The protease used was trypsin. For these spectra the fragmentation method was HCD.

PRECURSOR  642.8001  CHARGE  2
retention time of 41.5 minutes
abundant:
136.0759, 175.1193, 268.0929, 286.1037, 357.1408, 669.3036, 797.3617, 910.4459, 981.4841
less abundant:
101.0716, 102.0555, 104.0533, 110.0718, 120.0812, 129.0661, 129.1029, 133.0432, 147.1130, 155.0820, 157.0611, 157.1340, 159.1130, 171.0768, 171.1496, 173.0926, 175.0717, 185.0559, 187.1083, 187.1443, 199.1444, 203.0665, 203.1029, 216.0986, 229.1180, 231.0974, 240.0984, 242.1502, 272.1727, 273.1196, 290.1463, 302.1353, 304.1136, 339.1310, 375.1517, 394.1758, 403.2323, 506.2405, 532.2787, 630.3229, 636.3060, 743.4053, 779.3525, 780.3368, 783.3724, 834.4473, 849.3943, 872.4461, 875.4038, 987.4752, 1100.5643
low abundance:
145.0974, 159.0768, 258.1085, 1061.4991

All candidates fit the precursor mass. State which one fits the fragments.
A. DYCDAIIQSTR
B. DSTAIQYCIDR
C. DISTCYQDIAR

B, peptide DSTAIQYCIDR.

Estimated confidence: almost certain, 99%
Fragment annotation: 101.0716 (Q immonium); 136.0759 (Y immonium); 145.0974 (internal TA-CO); 155.0820 (internal TA-H2O); 173.0926 (internal TA); 175.0717 (a2); 175.1193 (y1); 185.0559 (b2-H2O); 203.0665 (b2); 229.1180 (internal ID); 242.1502 (internal IQ); 273.1196 (y2-NH3); 286.1037 (b3-H2O); 290.1463 (y2); 304.1136 (b3); 357.1408 (b4-H2O); 375.1517 (b4); 403.2323 (y3); 506.2405 (y4); 669.3036 (y5); 779.3525 (b7); 780.3368 (y6-NH3); 797.3617 (y6); 910.4459 (y7); 981.4841 (y8)